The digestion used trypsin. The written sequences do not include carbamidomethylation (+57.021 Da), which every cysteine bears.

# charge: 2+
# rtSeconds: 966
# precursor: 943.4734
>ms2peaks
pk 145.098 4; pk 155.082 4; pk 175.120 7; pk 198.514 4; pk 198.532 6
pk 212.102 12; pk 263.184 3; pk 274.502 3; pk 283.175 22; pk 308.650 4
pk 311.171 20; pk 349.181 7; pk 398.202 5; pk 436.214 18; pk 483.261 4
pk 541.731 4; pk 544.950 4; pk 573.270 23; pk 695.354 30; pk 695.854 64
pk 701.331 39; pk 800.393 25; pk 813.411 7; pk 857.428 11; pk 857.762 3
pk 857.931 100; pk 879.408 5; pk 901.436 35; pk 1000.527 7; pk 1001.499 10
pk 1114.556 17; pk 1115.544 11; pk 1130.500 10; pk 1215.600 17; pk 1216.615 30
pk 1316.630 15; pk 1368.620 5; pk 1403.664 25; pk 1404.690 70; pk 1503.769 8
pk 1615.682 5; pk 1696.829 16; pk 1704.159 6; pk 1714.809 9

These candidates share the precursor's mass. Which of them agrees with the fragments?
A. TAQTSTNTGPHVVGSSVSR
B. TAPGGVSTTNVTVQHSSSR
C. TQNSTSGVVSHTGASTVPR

B; TAPGGVSTTNVTVQHSSSR. Tally of matched b and y ions: 2 for A, 14 for B and 1 for C.

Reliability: 0.99
Matched peaks: 175.120 [y1], 349.181 [y3], 436.214 [y4], 573.270 [y5], 701.331 [y6], 800.393 [y7], 901.436 [y8], 1000.527 [y9], 1114.556 [y10], 1215.600 [y11], 1316.630 [y12], 1403.664 [y13], 857.428 [y17²⁺], 483.261 [b6], 1696.829 [y17-NH3], 155.082 [b2-H2O], 145.098 [a2], 212.102 [PGG internal], 311.171 [PGGV internal], 398.202 [PGGVS internal]